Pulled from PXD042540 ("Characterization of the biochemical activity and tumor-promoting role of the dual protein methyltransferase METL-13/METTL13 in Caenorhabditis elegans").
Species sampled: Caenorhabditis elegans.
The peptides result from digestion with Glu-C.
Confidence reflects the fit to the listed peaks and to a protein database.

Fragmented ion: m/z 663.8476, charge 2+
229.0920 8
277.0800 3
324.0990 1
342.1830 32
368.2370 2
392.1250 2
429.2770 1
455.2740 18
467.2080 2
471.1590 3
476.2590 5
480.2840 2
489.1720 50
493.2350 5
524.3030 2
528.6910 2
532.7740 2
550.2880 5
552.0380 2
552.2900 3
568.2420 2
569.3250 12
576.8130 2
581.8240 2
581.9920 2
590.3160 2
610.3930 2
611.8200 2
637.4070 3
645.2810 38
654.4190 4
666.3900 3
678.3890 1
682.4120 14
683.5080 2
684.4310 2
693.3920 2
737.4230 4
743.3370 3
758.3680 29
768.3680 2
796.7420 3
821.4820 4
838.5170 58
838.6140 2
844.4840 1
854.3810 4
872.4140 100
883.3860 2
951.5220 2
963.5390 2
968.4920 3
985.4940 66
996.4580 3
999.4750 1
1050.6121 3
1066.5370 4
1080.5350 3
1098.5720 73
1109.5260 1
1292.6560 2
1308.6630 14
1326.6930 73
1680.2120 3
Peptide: DILLNLRPDEE
Chance of being right: 99%
Theoretical neutral mass: 1325.6827 Da
Precursor mass error: -1.5 ppm
Explained intensity: 67%
Bonds covered: 9 of 10
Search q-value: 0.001
Protein: Eukaryotic peptide chain release factor subunit 1 (erfa-1, O16520)
Residues: 348-358
Organism: Caenorhabditis elegans
Precursor neutral mass: 1325.681 Da
Residues whose order the peaks leave open: D1-I2
Annotation: y3 (392.1250), b5 (569.3250), b10(2+) (590.3160), y5 (645.2810), a6 (654.4190), b6 (682.4120), y6 (758.3680), b7-17 (821.4820), b7 (838.5170), y7 (872.4140), y8 (985.4940), b9 (1050.6121), y9 (1098.5720), prec (1326.6930)